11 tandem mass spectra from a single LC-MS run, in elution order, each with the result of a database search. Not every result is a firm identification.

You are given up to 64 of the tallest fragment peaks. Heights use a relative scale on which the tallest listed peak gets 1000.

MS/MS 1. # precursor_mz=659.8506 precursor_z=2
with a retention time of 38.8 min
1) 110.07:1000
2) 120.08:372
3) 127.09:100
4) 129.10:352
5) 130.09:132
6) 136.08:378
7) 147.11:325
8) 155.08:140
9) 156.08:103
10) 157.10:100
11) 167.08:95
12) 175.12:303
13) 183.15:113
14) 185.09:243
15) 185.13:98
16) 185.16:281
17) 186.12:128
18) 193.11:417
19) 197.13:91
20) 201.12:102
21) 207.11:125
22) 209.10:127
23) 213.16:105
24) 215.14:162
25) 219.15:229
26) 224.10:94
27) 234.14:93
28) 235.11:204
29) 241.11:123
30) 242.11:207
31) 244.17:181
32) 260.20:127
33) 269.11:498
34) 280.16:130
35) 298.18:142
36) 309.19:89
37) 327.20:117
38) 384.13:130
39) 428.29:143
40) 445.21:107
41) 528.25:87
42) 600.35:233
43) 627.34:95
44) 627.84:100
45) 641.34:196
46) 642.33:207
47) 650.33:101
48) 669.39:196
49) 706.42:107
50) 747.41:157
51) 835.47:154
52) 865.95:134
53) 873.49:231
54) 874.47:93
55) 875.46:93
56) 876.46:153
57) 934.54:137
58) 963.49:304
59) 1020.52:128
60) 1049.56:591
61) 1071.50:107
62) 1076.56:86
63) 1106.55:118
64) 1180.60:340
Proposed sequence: GPSISEFPSQIR via the M+1 peak
Match probability: 90%
Labelled peaks: y1 +R = 175.12; y5 = 600.35; y6 +F = 747.41; y7 +E = 876.46; y8 +S = 963.49; y9 +I = 1076.56; b2 +GP = 155.08; b3 +S = 242.11; b3-H2O = 224.10; a2 = 127.09; precursor-H2O²⁺ = 650.33; imm. F = 120.08

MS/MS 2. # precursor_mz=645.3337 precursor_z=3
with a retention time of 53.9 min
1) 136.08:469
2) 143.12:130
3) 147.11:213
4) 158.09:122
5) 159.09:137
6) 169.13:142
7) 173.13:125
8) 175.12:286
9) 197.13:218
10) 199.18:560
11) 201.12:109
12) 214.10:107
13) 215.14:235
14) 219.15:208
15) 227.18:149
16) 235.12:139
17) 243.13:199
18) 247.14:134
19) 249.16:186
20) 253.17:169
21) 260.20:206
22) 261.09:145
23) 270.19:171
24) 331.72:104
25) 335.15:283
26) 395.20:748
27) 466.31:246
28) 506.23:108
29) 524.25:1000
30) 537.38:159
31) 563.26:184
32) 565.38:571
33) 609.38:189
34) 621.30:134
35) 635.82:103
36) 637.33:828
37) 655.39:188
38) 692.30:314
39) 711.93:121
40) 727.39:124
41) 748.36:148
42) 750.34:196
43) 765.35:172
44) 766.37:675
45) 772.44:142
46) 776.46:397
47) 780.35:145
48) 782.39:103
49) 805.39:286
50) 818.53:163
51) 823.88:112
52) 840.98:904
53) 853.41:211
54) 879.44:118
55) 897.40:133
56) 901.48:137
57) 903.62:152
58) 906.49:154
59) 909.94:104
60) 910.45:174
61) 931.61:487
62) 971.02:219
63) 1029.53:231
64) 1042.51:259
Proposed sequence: RPEILYEQVLEIDC[Carbamidomethyl]R via the M+1 peak
Match probability: 99%
Labelled peaks: y1 +R = 175.12; y2 +C[Carbamidomethyl] = 335.15; y4 +ID = 563.26; y5 +E = 692.30; y6 +L = 805.39; b5 = 609.38; b6 +Y = 772.44; b7 +E = 901.48; b8 +Q = 1029.53; y1-NH3 = 158.09; imm. Y = 136.08

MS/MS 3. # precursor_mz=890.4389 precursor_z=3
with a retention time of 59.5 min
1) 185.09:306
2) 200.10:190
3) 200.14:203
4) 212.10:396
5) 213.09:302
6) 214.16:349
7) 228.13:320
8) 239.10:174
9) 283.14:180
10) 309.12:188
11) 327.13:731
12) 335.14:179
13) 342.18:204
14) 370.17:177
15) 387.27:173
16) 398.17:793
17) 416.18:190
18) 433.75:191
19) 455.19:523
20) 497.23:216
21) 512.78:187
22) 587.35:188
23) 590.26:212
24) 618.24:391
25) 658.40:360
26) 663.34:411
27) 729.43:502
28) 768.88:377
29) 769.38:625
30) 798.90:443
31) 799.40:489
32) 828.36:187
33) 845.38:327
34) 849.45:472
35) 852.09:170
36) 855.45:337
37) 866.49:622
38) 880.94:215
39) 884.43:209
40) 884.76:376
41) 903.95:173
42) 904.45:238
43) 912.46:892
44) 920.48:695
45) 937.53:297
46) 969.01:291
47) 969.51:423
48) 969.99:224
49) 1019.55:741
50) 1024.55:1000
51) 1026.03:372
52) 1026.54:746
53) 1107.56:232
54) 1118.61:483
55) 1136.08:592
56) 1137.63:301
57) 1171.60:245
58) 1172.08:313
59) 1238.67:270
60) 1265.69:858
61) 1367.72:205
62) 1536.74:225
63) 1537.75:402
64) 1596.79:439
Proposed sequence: DPNAGYNININDETISAHAAAEVLR via the M+1 peak
Match probability: 99%
Labelled peaks: y3 +VLR = 387.27; y5 +AE = 587.35; y7 +AA = 729.43; y8 +H = 866.49; y8²⁺ = 433.75; y9 +A = 937.53; y10 +S = 1024.55; y10²⁺ = 512.78; y11 +I = 1137.63; y13 +ET = 1367.72; y15 +ND = 1596.79; y15²⁺ = 798.90; y16²⁺ +I = 855.45; y17²⁺ +N = 912.46; y18²⁺ +I = 969.01; y19²⁺ +N = 1026.03; y20²⁺ +Y = 1107.56; y21²⁺ +G = 1136.08; y22²⁺ +A = 1171.60; b2 +DP = 213.09; b3 +N = 327.13; b4 +A = 398.17; b5 +G = 455.19; b6 +Y = 618.24; b8 +NI = 845.38; y17-NH3²⁺ = 903.95; b3-H2O = 309.12; b8-NH3 = 828.36; a2 = 185.09; a4 = 370.17; a6 = 590.26; precursor-NH3³⁺ = 884.43; int(NI-CO) = 200.14; int(PN) = 212.10; int(NI) = 228.13; int(PNA) = 283.14; int(GYN) = 335.14; int(NIN) = 342.18; y15²⁺ 13C = 799.40; precursor-NH3³⁺ 13C = 884.76; y17-NH3²⁺ 13C = 904.45; y18²⁺ 13C = 969.51; y19²⁺ 13C = 1026.54

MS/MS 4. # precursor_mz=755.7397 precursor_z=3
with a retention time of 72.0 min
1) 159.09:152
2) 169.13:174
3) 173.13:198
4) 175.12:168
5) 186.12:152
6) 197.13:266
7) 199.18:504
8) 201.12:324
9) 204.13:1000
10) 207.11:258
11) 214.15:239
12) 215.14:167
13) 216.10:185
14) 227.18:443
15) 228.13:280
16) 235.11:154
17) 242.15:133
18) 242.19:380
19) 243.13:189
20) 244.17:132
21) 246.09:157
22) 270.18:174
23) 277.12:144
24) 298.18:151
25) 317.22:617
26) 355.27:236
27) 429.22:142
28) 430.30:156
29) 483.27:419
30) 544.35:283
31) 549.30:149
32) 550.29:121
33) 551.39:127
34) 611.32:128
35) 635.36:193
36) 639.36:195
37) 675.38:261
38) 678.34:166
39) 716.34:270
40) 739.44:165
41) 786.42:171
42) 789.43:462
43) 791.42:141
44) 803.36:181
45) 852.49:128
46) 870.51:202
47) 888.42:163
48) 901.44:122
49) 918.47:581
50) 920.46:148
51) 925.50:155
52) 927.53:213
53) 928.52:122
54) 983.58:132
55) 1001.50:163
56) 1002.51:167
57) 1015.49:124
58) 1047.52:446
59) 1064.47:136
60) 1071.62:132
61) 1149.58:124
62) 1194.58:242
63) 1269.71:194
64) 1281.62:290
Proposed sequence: LKLPVTMSLSFEENMNIIGK via the M+1 peak
Match probability: 99%
Labelled peaks: y2 +GK = 204.13; y3 +I = 317.22; y4 +I = 430.30; y5 +N = 544.35; y6 +M = 675.38; y7 +N = 789.43; y8 +E = 918.47; y9 +E = 1047.52; y10 +F = 1194.58; y11 +S = 1281.62; b2 +LK = 242.19; b3 +L = 355.27; b5 +PV = 551.39; b8 +TMS = 870.51; b9 +L = 983.58; y2-H2O = 186.12; y8-NH3 = 901.44; b3-H2O²⁺ = 169.13; b8-H2O = 852.49; b14-H2O²⁺ = 786.42; int(VT-CO) = 173.13; int(PV) = 197.13; int(II-CO) = 199.18; int(VT) = 201.12; int(SF-CO) = 207.11; int(II) = 227.18; int(NI) = 228.13; int(SF) = 235.11; int(NM) = 246.09; int(FE) = 277.12; int(PVT) = 298.18

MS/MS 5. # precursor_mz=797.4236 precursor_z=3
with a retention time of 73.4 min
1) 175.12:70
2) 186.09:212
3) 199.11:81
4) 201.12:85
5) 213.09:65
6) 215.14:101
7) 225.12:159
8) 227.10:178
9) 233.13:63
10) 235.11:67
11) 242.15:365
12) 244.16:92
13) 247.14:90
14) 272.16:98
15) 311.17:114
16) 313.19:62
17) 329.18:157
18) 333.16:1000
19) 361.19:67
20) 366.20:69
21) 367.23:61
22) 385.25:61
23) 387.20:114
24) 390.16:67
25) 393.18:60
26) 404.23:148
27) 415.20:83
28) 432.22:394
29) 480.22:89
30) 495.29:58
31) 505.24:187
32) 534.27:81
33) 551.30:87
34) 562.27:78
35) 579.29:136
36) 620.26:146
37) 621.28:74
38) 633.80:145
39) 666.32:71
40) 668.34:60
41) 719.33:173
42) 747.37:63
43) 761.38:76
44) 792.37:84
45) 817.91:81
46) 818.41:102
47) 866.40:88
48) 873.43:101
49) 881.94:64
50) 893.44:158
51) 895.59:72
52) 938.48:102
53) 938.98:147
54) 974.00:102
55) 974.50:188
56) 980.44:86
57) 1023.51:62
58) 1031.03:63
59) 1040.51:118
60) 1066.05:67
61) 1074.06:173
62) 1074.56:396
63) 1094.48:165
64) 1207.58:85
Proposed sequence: LQSLALQLADKINNFVDSNER via the M+2 peak
Match probability: 99%
Labelled peaks: y1 +R = 175.12; y4 +SNE = 505.24; y5 +D = 620.26; y6 +V = 719.33; y7 +F = 866.40; y8 +N = 980.44; y9 +N = 1094.48; y10 +I = 1207.58; y11²⁺ +K = 668.34; y13²⁺ +AD = 761.38; y14²⁺ +L = 817.91; y15²⁺ +Q = 881.94; y16²⁺ +L = 938.48; y17²⁺ +A = 974.00; y19²⁺ +SL = 1074.06; b2 +LQ = 242.15; b3 +S = 329.18; y15-NH3²⁺ = 873.43; b2-NH3 = 225.12; b3-H2O = 311.17; b5-H2O = 495.29; int(SLA) = 272.16; int(ALQ) = 313.19; int(NFV) = 361.19; int(SLAL) = 385.25; y14²⁺ 13C = 818.41; y16²⁺ 13C = 938.98; y17²⁺ 13C = 974.50; y19²⁺ 13C = 1074.56

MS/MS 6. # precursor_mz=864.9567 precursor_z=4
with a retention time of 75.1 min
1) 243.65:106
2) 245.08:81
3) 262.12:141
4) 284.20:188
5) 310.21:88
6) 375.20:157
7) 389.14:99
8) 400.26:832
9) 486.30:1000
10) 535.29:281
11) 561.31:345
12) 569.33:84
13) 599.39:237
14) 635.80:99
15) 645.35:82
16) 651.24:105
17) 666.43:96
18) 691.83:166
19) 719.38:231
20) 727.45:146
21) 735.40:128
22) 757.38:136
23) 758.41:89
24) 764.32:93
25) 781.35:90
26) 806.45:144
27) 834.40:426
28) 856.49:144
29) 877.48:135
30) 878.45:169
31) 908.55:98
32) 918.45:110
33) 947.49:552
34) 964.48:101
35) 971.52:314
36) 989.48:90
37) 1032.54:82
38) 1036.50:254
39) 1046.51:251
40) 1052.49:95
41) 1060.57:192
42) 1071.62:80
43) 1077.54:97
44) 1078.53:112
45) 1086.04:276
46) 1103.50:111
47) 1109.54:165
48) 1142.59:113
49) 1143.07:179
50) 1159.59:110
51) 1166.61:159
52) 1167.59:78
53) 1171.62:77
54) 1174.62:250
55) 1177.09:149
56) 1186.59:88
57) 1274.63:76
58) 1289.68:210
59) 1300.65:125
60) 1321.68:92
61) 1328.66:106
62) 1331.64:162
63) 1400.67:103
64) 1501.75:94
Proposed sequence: KVEPIVLEYFENGDTHEAVLSIDEQIPLTR via the M+2 peak
Match probability: 85%
Close rivals: KVEPIVLEYFEN[Deamidated]GDTHEAVLSIDEQIPLTR via the M+1 peak (5%)
Labelled peaks for the first candidate: y4 = 486.30; y4²⁺ = 243.65; y5 +I = 599.39; y6 +Q = 727.45; y7 +E = 856.49; y8 +D = 971.52; y10 +SI = 1171.62; b6 = 666.43; b8 +LE = 908.55; b9 +Y = 1071.62; b18²⁺ = 1036.50; b19²⁺ +V = 1086.04; b20²⁺ +L = 1142.59; b13-NH3 = 1501.75; b19-NH3²⁺ = 1077.54; b21-H2O²⁺ = 1177.09; int(AVL) = 284.20; int(PIV) = 310.21

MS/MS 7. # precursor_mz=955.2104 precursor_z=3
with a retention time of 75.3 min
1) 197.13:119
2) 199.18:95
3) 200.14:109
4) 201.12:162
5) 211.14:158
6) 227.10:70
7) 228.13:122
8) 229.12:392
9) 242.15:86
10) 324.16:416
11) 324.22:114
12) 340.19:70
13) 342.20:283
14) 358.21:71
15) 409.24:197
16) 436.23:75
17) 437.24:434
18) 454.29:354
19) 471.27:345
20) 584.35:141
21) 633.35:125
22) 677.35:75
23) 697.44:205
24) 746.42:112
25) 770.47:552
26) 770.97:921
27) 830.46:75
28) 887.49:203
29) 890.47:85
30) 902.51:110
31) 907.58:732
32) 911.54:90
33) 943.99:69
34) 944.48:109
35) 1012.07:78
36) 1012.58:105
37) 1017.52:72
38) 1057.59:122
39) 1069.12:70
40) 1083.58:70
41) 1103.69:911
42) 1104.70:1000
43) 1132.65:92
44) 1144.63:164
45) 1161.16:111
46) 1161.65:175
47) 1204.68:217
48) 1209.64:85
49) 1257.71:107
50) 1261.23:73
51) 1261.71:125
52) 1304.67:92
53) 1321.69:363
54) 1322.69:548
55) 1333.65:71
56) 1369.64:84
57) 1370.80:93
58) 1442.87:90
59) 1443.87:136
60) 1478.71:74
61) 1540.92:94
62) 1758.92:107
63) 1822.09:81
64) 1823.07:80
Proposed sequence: EVILSGGAINSPQILLLSGIGPSEELKK via the M+1 peak
Match probability: 85%
Close rivals: anything else (15%)
Labelled peaks: y7 = 830.46; y8 +G = 887.49; y10 +GI = 1057.59; y11 +S = 1144.63; y12 +L = 1257.71; y13 +L = 1370.80; y17 = 1822.09; y17²⁺ = 911.54; y19²⁺ +NS = 1012.07; y22²⁺ +GAI = 1132.65; y23²⁺ +G = 1161.16; y24²⁺ +S = 1204.68; y25²⁺ +L = 1261.23; b2 +EV = 229.12; b3 +I = 342.20; y6-H2O²⁺ = 358.21; a2 = 201.12; y19²⁺ 13C = 1012.58

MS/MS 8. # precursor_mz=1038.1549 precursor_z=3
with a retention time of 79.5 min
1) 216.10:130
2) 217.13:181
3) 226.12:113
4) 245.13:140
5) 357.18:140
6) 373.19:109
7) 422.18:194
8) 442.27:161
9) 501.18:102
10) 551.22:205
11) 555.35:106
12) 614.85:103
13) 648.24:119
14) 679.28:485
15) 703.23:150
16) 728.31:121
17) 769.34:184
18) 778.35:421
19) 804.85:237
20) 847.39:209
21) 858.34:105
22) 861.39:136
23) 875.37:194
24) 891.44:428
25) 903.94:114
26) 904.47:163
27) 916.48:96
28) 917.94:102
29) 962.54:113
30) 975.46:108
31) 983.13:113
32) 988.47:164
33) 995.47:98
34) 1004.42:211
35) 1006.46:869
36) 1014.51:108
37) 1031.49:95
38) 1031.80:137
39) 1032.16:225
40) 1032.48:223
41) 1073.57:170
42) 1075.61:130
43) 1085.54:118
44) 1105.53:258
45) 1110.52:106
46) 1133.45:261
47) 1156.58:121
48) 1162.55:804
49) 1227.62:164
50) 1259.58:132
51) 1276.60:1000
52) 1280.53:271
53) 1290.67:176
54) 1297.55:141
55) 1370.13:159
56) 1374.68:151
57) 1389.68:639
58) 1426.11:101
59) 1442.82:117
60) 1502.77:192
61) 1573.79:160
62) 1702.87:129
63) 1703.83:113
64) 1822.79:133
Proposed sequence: FPQC[Carbamidomethyl]DNIEEFKEALLNGVDLVQEC[Carbamidomethyl]SR via the M+2 peak
Match probability: 98%
Labelled peaks: y3 +C[Carbamidomethyl]SR = 422.18; y4 +E = 551.22; y5 +Q = 679.28; y6 +V = 778.35; y7 +L = 891.44; y8 +D = 1006.46; y9 +V = 1105.53; y10 +G = 1162.55; y11 +N = 1276.60; y12 +L = 1389.68; y13 +L = 1502.77; y14 +A = 1573.79; y25³⁺ = 988.47; b2 +FP = 245.13; b3 +Q = 373.19; b5 +C[Carbamidomethyl]D = 648.24; b7 +NI = 875.37; b8 +E = 1004.42; b9 +E = 1133.45; b10 +F = 1280.53; b12²⁺ +KE = 769.34; b13²⁺ +A = 804.85; b14²⁺ +L = 861.39; b15²⁺ +L = 917.94; b19²⁺ = 1110.52; y11-NH3 = 1259.58; b7-NH3 = 858.34; a2 = 217.13; precursor-H2O³⁺ = 1031.49; int(PQ) = 226.12; int(NIE) = 357.18; int(KEAL) = 442.27; int(PQC[Carbamidomethyl]D) = 501.18; int(PQC[Carbamidomethyl]DNI) = 728.31

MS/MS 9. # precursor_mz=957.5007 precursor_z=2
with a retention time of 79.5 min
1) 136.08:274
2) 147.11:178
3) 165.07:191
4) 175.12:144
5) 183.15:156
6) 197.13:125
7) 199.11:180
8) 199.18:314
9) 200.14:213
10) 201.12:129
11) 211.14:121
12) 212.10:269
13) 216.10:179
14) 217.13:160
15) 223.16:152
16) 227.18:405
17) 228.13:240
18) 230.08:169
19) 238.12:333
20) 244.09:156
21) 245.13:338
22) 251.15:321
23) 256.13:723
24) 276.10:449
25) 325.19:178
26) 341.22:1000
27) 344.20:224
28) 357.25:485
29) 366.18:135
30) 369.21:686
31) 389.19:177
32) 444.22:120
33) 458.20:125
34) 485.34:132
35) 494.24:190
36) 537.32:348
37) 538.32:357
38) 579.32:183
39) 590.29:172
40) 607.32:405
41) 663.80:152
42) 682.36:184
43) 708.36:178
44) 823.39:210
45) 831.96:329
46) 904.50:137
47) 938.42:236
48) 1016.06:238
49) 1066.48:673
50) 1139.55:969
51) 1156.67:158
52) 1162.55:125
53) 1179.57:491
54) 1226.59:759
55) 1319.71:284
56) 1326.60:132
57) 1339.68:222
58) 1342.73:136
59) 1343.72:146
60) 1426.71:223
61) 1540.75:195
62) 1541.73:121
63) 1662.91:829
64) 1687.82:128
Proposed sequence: ILFNSLSPSEYFLRPM
Match probability: 85%
Close rivals: anything else (15%)
Labelled peaks: y9 = 1139.55; y10 +S = 1226.59; y11 +L = 1339.68; y12 +S = 1426.71; y13 +N = 1540.75; y14 +F = 1687.82; b2 +IL = 227.18; a2 = 199.18; imm. Y = 136.08

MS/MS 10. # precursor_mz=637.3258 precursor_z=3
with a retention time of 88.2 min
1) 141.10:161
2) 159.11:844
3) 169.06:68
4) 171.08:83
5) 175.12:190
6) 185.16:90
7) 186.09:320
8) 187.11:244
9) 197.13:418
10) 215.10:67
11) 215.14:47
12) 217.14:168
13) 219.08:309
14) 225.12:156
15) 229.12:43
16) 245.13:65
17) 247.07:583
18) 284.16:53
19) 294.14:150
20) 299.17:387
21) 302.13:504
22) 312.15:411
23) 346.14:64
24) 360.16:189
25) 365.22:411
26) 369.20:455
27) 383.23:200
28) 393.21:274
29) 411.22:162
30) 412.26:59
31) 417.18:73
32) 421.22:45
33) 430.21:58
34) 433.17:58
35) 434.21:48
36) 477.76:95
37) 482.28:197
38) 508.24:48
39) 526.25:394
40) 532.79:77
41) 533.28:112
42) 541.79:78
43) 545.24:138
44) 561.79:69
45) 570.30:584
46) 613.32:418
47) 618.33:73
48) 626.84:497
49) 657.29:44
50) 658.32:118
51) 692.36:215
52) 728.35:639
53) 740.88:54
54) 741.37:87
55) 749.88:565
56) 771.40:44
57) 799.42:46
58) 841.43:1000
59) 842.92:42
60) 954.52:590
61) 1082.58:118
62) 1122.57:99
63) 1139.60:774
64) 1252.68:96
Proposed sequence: unassigned

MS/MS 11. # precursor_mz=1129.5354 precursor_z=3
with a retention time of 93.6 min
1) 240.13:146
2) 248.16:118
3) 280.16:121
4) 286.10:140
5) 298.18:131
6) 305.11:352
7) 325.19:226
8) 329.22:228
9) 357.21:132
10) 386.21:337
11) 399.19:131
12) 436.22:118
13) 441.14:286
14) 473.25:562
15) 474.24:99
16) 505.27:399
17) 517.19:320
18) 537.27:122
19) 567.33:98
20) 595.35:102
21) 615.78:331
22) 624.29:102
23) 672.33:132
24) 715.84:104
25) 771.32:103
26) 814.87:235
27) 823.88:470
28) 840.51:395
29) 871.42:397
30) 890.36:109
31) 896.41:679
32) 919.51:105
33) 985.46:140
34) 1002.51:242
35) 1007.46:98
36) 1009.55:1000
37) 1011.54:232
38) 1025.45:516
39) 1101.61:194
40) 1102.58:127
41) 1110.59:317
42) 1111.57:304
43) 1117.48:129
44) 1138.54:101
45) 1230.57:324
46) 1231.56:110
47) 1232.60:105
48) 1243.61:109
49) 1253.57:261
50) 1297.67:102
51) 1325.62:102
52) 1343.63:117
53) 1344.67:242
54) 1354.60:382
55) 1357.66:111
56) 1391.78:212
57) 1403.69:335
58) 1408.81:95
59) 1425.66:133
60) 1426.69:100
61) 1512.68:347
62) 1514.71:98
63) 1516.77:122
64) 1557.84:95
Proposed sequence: TN[Deamidated]GGADPFELNLLSDTLLSATDIEGNTSTGMTK via the M+2 peak
Match probability: 90%
Labelled peaks: y2 +TK = 248.16; y4 +GM = 436.22; y5 +T = 537.27; y6 +S = 624.29; y9 +GNT = 896.41; y10 +E = 1025.45; y11 +I = 1138.54; y12 +D = 1253.57; y13 +T = 1354.60; y14 +A = 1425.66; y15 +S = 1512.68; b6 = 517.19; b9 +PFE = 890.36; b11 +LN = 1117.48; b12 +L = 1230.57; b13 +L = 1343.63; y10-H2O = 1007.46; b13-H2O = 1325.62

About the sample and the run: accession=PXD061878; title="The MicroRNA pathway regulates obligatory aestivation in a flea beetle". Source species: Psylliodes chrysocephalus. The study asks whether the microRNA pathway regulates obligatory summer dormancy (aestivation) in the cabbage stem flea beetle. Female adults fed dsRNA against Dicer-1 and Drosha, or control dsRNA against GFP, were sampled before aestivation (5 days) and during aestivation (15 days), with controls also at 30 days. Whole-body proteomes were compared by label-free quantification. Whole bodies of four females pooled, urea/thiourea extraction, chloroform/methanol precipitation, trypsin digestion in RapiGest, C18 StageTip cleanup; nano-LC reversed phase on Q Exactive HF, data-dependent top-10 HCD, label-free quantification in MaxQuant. Sample details: material: whole body, adult females (pool of 4). The digest was prepared with trypsin. Precursors were fragmented using HCD.